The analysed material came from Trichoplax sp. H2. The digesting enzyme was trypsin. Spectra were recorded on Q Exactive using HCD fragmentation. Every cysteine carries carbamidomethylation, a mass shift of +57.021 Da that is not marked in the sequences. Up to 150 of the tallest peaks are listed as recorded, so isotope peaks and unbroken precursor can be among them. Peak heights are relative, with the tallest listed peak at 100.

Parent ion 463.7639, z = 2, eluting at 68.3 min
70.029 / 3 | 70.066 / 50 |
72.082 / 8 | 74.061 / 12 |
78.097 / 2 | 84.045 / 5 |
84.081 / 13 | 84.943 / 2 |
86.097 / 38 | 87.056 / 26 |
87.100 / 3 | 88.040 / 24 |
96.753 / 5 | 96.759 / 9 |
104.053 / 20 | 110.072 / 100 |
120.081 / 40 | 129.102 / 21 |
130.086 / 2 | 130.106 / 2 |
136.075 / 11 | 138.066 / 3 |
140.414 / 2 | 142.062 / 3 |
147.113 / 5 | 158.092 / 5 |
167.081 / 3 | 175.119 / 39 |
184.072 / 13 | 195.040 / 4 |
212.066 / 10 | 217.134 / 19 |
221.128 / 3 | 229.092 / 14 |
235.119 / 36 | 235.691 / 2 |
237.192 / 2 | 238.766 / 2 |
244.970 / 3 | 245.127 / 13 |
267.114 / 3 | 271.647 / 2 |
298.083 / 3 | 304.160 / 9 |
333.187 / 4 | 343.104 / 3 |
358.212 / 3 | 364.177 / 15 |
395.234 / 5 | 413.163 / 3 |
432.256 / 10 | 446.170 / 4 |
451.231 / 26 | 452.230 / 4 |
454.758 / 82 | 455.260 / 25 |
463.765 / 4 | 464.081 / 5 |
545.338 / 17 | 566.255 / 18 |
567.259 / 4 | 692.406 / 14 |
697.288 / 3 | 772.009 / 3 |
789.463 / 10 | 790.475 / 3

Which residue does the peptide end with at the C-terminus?
R = arginine.

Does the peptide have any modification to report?
Negative.

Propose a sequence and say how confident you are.
HPFLVASR [99%]

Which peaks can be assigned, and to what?
imm P (70.07), imm V (72.08), imm L/I (86.10), imm L/I isotope (87.10), imm H (110.07), imm F (120.08), y1-NH3 (158.09), y1 (175.12), b2 (235.12), y2-NH3 (245.13), y3 (333.19), int PFL (358.21), b3-H2O (364.18), y7++ (395.23), y4 (432.26), p-H2O++ (454.76), p-H2O++ isotope (455.26), p++ (463.77), y5 (545.34), y6 (692.41), y7 (789.46)